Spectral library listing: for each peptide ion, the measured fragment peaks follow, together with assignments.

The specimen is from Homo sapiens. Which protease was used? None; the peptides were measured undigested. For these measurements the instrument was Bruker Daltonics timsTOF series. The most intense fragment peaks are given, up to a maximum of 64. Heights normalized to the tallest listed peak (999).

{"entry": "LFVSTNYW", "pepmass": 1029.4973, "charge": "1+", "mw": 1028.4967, "peak_list": [[261.151,407,"b2+"],[263.148,304],[349.169,387],[368.156,503,"y2+"],[375.188,493],[385.203,310],[389.207,299],[401.153,329],[402.193,780,"int VSTN"],[414.167,382],[416.209,407],[419.159,530],[426.178,311],[429.249,317,"b4-H2O+"],[431.226,433],[438.194,480],[447.253,632,"b4+"],[466.183,546,"int STNY"],[474.198,465],[482.217,882,"y3+"],[499.221,303],[512.275,497],[524.258,566],[525.255,357],[528.223,428],[530.299,604,"b5-H2O+"],[536.196,371],[539.249,777],[548.220,357],[549.282,404],[562.250,647],[565.274,388],[566.241,642,"y4-NH3+"],[571.242,619],[583.262,999,"y4+"],[590.269,346],[591.214,378],[599.315,322],[601.290,462],[609.329,862],[617.234,344],[619.248,368],[627.315,497],[633.220,454],[639.279,411],[645.314,793,"b6-NH3+"],[654.249,687],[656.337,569],[662.348,342,"b6+"],[668.391,342],[670.284,675,"y5+"],[672.247,416],[708.303,772],[712.334,364],[717.323,537],[721.330,343],[726.337,410],[769.406,720],[797.433,300],[808.372,446,"b7-NH3+"],[825.406,395,"b7+"],[899.386,482,"y7-NH3+"],[995.459,447],[1012.475,747,"p-NH3+"]]}
Estimated probability: 99%

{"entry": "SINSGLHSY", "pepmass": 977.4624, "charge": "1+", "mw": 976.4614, "peak_list": [[213.121,34],[258.138,33,"int SGL"],[277.131,31],[310.116,26],[315.158,25,"int INS"],[344.186,28],[372.182,30,"int INSG"],[379.158,36],[388.162,189,"y3-H2O+"],[400.173,32],[406.167,393,"y3+"],[424.180,24],[431.214,25,"a5+"],[432.210,35],[437.231,28],[441.202,95,"b5-H2O+"],[454.229,24],[459.215,96,"b5+"],[481.196,28],[482.217,52],[485.260,27],[504.202,27],[509.231,44],[513.266,38],[519.245,72,"y4+"],[527.241,29],[536.279,28],[544.300,76,"a6+"],[555.268,25,"b6-NH3+"],[558.255,42,"y5-H2O+"],[572.298,112,"b6+"],[576.268,96,"y5+"],[579.258,38],[596.271,126],[601.303,33],[613.305,34],[622.326,54],[636.347,25],[645.299,31,"y6-H2O+"],[647.356,34],[655.274,33],[663.312,198],[681.360,477,"a7+"],[691.321,125],[709.261,24],[709.355,999,"b7+"],[713.330,37],[728.366,36],[737.336,25],[751.379,53],[760.324,30,"y7-NH3+"],[768.395,136,"a8+"],[777.343,380,"y7+"],[778.385,76],[793.233,34],[796.391,497,"b8+"],[814.405,103],[883.386,41],[890.428,49,"y8+"],[901.399,171],[913.460,45],[924.417,62],[947.445,56],[959.452,580,"p-H2O+"]]}
Estimated probability: 99%

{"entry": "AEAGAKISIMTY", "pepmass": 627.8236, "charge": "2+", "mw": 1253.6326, "peak_list": [[283.123,176,"y2+"],[293.118,127],[372.192,78],[396.154,128,"y3-H2O+"],[420.220,92],[442.287,75],[520.284,86],[528.291,261],[573.340,186],[597.283,94],[608.287,93],[623.814,102],[636.313,102],[641.377,469],[644.371,109],[657.346,95],[659.347,110],[701.388,182],[710.371,159,"b8-H2O+"],[721.357,108],[728.387,294,"b8+"],[770.355,116],[772.432,229],[776.392,113],[792.400,122],[795.436,136],[801.437,96],[813.472,82,"a9+"],[823.462,424,"b9-H2O+"],[835.440,125],[841.472,999,"b9+"],[855.461,155,"y7+"],[873.468,421],[890.485,112],[894.449,160],[897.487,90],[898.391,141],[899.407,366],[900.453,148],[905.478,80],[906.472,161],[926.500,124,"y8+"],[933.462,98],[945.487,85],[954.507,107,"b10-H2O+"],[955.502,252,"b10-NH3+"],[961.457,212],[969.420,265],[972.516,876,"b10+"],[983.516,179,"y9+"],[986.495,113],[1022.508,129],[1030.540,86],[1036.545,123,"y10-H2O+"],[1048.477,180],[1054.553,140,"y10+"],[1055.549,290,"b11-H2O+"],[1068.486,120],[1073.556,318,"b11+"],[1176.585,89],[1236.622,406],[1253.648,195],[1256.623,212],[1918.944,109]]}
Estimated probability: 99%

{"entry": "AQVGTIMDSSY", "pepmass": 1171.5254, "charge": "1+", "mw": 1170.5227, "peak_list": [[412.209,534],[431.168,234],[436.167,185],[439.223,309,"b5-H2O+"],[451.208,176],[456.220,152],[474.214,214],[500.180,192],[508.229,265],[514.176,188],[518.211,236],[526.244,266],[532.223,155],[534.191,194],[543.209,163],[552.179,156],[552.304,679,"b6-H2O+"],[566.198,170],[570.317,755,"b6+"],[573.194,189],[587.232,360],[602.205,622,"y5+"],[615.213,250],[625.344,169],[640.314,180],[650.239,190],[657.242,180],[659.222,162],[661.254,311],[666.288,193],[668.303,316],[670.285,175],[675.195,209],[681.223,189],[683.344,313,"b7-H2O+"],[693.285,190],[701.360,437,"b7+"],[715.291,279,"y6+"],[735.239,188],[738.213,162],[755.283,173],[761.282,237],[778.270,230],[786.352,162],[798.380,170,"b8-H2O+"],[816.381,701,"b8+"],[825.292,214],[835.254,197],[842.344,640],[845.239,161],[856.350,215],[859.393,164],[862.331,228],[863.266,161],[873.368,681,"y8+"],[886.401,365,"b9-NH3+"],[903.407,189,"b9+"],[918.418,159],[956.389,425],[972.433,999,"y9+"],[990.434,371,"b10+"],[1136.498,381],[1154.519,347,"p-NH3+"],[1155.443,307]]}
Estimated probability: 99%